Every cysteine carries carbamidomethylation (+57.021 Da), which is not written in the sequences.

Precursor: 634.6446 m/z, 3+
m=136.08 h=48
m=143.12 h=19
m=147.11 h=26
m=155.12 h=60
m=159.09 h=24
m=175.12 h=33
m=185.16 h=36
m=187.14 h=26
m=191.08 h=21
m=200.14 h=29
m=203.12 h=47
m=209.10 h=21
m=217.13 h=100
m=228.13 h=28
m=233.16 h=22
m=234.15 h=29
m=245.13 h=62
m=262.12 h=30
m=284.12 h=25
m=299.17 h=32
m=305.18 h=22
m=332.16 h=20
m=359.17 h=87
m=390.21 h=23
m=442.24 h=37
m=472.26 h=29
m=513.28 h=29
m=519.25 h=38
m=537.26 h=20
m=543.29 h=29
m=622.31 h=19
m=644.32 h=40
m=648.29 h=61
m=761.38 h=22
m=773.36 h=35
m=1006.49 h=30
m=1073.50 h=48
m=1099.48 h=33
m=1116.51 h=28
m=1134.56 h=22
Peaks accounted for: no ion series assigned
Top candidate: none found

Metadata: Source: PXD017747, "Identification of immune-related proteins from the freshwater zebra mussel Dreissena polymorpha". Derived from Dreissena polymorpha. Digested with trypsin. The spectra were recorded on Q Exactive HF.